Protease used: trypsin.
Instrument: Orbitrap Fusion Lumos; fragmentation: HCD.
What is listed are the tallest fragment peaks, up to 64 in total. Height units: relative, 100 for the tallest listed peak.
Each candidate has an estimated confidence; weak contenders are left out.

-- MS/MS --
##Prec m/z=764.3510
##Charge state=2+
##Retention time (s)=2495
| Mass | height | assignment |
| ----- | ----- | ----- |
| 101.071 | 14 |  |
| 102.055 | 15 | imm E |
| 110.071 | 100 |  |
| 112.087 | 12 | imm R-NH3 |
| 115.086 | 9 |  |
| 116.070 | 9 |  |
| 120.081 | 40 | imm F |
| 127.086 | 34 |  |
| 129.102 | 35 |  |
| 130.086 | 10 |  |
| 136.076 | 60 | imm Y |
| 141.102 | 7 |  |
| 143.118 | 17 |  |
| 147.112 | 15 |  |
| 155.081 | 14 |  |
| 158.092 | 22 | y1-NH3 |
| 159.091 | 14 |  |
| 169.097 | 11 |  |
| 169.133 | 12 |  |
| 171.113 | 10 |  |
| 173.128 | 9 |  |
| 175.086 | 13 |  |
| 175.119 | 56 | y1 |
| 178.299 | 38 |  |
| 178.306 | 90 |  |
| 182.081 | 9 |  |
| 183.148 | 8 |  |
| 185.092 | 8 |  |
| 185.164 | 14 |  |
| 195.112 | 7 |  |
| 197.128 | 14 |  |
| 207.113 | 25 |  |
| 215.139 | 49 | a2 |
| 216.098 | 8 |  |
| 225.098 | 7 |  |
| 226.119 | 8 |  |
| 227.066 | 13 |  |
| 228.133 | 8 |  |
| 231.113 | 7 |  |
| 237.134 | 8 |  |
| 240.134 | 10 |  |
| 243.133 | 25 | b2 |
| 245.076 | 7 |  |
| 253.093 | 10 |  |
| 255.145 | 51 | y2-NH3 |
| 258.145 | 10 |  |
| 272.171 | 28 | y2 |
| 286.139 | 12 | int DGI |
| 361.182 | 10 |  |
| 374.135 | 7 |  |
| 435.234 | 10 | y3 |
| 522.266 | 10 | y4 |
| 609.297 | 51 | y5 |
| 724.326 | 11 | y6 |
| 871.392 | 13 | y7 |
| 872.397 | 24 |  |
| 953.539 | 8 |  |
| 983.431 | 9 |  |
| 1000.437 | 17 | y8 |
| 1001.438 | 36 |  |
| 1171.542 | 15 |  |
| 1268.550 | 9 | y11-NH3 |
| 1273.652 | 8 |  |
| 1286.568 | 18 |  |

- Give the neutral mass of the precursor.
  The neutral mass is 1526.687 Da, from (m/z − 1.00728) × 2.

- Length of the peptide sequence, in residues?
  Peptide length = 13 residues.

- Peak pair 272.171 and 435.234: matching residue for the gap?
  gap=163.063; residue=tyrosine (Y); residue mass=163.063

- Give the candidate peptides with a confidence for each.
  LEDGIEFDSSYPR
Certainty: 99%